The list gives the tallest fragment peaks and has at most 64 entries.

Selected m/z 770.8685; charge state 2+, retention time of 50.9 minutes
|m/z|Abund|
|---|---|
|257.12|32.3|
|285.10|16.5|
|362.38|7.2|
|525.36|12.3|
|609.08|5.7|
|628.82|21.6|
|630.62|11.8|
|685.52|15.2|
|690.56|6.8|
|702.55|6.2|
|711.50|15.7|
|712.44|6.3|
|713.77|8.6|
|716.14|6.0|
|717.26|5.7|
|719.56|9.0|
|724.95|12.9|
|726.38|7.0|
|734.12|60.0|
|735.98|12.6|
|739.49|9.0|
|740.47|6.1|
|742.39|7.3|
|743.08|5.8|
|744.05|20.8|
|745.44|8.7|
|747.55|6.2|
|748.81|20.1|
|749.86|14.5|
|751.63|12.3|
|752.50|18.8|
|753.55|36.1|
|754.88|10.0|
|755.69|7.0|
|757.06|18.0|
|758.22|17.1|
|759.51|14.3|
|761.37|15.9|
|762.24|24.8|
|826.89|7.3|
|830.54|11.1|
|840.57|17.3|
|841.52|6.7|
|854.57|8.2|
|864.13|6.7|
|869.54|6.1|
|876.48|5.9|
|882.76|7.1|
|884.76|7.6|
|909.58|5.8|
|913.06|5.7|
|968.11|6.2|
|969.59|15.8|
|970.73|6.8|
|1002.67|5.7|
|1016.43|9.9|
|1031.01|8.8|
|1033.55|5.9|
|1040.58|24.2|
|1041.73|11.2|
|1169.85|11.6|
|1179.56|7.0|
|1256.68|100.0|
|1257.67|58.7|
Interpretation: [Carbamidomethyl]-NISEAEEWYKSK
Estimated confidence: likely
Next best: none
Precursor neutral mass: 1539.722 Da
Interpreted peaks:
257.12: a2
285.10: b2
362.38: y3
525.36: y4
628.82: y10++
685.52: y11++
711.50: y5
712.44: y5 isotope
762.24: p-H2O++
830.54: b7
840.57: y6
841.52: y6 isotope
969.59: y7
970.73: y7 isotope
1016.43: b8
1040.58: y8
1041.73: y8 isotope
1179.56: b9
1256.68: y10
1257.67: y10 isotope

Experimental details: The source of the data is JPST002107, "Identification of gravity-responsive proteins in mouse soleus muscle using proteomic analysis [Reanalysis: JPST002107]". In terms of species, the sample is from Mus musculus. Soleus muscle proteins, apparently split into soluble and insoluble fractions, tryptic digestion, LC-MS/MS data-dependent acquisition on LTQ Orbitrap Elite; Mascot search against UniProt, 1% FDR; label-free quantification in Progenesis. Recorded for this sample: strain: C57BL/6J; material: soleus muscle; treatment: hypergravity. Proteolysis: trypsin. The instrument used was LTQ Orbitrap Elite. Fragments were measured at unit resolution, so match them within 0.5 m/z.